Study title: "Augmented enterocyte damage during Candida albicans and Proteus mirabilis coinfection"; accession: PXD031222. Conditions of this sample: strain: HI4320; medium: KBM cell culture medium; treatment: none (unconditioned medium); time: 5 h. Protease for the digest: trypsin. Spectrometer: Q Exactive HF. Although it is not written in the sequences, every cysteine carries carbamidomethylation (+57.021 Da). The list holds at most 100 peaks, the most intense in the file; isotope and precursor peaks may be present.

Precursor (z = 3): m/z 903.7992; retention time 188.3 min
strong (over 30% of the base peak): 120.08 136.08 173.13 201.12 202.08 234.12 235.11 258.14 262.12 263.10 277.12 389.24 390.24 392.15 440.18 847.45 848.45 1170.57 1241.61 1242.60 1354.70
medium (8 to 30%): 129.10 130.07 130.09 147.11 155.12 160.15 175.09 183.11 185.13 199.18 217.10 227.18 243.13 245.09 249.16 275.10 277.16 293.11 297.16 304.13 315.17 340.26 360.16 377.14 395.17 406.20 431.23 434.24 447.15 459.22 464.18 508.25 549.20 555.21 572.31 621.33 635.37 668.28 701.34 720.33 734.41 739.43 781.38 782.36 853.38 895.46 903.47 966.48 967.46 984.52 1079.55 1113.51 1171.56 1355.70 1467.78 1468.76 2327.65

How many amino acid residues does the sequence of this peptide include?
23 amino acid residues.

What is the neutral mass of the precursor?
The calculation (m/z − 1.00728) × 3 returns 2708.376 Da.

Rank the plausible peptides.
LSNFDFEYLLLLAGEHPDFVLEK
Probability: 99%

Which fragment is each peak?
120.08 F immonium | 129.10 y1-18 | 130.09 y1-17 | 136.08 Y immonium | 147.11 y1 | 173.13 a2 | 183.11 b2-18 | 185.13 int LA | 199.18 int LL-28 | 201.12 b2 | 202.08 int SN | 227.18 int LL | 234.12 int NF-28 | 235.11 int FD-28 | 243.13 int LE | 249.16 int YL-28 | 258.14 y2-18 | 262.12 int NF | 263.10 int FD | 275.10 int EY-18 | 277.12 int FE | 277.16 int YL | 293.11 int EY | 297.16 b3-18 | 315.17 b3 | 340.26 int LLL | 377.14 int NFD | 389.24 y3 | 390.24 int YLL | 392.15 int DFE | 395.17 int AGEH | 406.20 int EYL | 440.18 int FEY | 459.22 int PDFV | 464.18 int SNFD | 555.21 int DFEY | 572.31 int PDFVL | 635.37 y5 | 847.45 y7 | 848.45 y7 iso1 | 853.38 b7 | 984.52 y8 | 1170.57 y10 | 1171.56 y10 iso1 | 1241.61 y11 | 1242.60 y11 iso1 | 1354.70 y12 | 1355.70 y12 iso1 | 1467.78 y13 | 1468.76 b12

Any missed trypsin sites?
No, none.

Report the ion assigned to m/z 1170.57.
Ion: y10. m/z: 1170.57. Corresponds to the last 10 residues (GEHPDFVLEK), charge 1+.